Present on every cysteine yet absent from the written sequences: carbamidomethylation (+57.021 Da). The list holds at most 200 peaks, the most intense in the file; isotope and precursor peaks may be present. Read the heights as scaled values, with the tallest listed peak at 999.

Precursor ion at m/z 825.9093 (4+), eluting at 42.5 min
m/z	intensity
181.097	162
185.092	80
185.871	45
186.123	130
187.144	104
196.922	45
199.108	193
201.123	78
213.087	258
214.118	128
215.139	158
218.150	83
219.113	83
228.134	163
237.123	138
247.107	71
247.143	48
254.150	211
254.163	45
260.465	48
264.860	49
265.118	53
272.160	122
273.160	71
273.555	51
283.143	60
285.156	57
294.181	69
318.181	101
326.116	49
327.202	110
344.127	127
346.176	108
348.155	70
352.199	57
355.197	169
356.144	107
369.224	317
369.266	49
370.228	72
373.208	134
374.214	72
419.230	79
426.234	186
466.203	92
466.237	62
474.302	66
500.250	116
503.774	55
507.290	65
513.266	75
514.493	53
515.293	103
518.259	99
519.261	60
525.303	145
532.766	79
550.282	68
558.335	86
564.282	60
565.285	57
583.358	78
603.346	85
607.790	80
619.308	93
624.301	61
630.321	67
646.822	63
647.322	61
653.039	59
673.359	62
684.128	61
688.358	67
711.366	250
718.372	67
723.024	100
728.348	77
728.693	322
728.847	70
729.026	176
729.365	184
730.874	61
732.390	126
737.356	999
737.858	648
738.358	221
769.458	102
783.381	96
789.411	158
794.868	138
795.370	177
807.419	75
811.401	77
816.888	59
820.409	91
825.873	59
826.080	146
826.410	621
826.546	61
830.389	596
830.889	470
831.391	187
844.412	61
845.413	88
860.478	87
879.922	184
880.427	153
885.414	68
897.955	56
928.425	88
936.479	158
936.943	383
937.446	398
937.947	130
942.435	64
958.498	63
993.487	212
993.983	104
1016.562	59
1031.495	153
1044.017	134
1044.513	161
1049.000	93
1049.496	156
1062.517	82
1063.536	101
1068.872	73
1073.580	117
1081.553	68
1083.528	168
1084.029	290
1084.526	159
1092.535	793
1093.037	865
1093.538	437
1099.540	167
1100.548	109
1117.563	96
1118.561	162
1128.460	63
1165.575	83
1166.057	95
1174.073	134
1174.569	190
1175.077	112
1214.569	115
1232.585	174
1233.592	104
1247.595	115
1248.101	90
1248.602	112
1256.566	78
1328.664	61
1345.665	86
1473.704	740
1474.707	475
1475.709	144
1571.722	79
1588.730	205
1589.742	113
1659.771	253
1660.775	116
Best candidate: GTLTYTVAFYPTLNVADPEEEEKEEQKAK - 99%
Mods: none
Formula: C147H226N34O52
Theoretical neutral mass: 3299.6085 Da
Error: -0.1 ppm
Share of listed intensity explained: 69%
Cleavages seen: 18 of 28
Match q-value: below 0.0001
Observed mass: 3299.608 Da
Fragment matches: 218.150 is y2, 474.302 is y4, 603.346 is y5, 732.390 is y6, 860.478 is y7, 1118.561 is y9, 1473.704 is y12, 737.356 is y12^2, 1588.730 is y13, 794.868 is y13^2, 1659.771 is y14, 830.389 is y14^2, 879.922 is y15^2, 936.943 is y16^2, 993.487 is y17^2, 1044.017 is y18^2, 1092.535 is y19^2, 728.693 is y19^3, 1174.073 is y20^2, 272.160 is b3, 373.208 is b4, 807.419 is b8, 1117.563 is b10, 201.123 is y2-NH3, 728.348 is y12-H2O^2, 928.425 is y16-NH3^2, 1083.528 is y19-H2O^2, 1084.029 is y19-NH3^2, 254.150 is b3-H2O, 355.197 is b4-H2O, 518.259 is b5-H2O, 619.308 is b6-H2O, 718.372 is b7-H2O, 789.411 is b8-H2O, 936.479 is b9-H2O, 1099.540 is b10-H2O, 181.097 is PT-H2O internal, 185.092 is DP-CO internal, 186.123 is NV-CO internal, 187.144 is TL-CO internal, 199.108 is PT internal, 213.087 is DP internal, 214.118 is NV internal, 215.139 is TL internal, 219.113 is AF internal, 228.134 is LN internal, 237.123 is TY-CO internal, 247.107 is TY-H2O internal, 265.118 is TY internal, 285.156 is NVA internal, 318.181 is VAF internal, 327.202 is LNV internal, 356.144 is PEE internal, 419.230 is TVAF internal, 426.234 is PTLN internal, 525.303 is PTLNV internal, 374.214 is b4+i, 519.261 is b5-H2O+i, 728.847 is y12-H2O^2+i, 729.026 is y19^3+i, 729.365 is y19^3+2i, 737.858 is y12^2+i, 738.358 is y12^2+2i, 795.370 is y13^2+i, 830.889 is y14^2+i, 831.391 is y14^2+2i, 880.427 is y15^2+i, 937.446 is y16^2+i, 937.947 is y16^2+2i, 993.983 is y17^2+i, 1044.513 is y18^2+i, 1084.526 is y19-NH3^2+i, 1093.037 is y19^2+i, 1093.538 is y19^2+2i, 1100.548 is b10-H2O+i, 1174.569 is y20^2+i, 1175.077 is y20^2+2i, 1474.707 is y12+i, 1475.709 is y12+2i, 1589.742 is y13+i, 1660.775 is y14+i

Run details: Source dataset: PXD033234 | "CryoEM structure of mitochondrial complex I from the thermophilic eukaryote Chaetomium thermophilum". Sample from Thermochaetoides thermophila. Recorded for this sample: material: purified mitochondrial complex I. For digestion, trypsin was used. The fragmentation method was HCD, and the measurements were made on Orbitrap Fusion Lumos.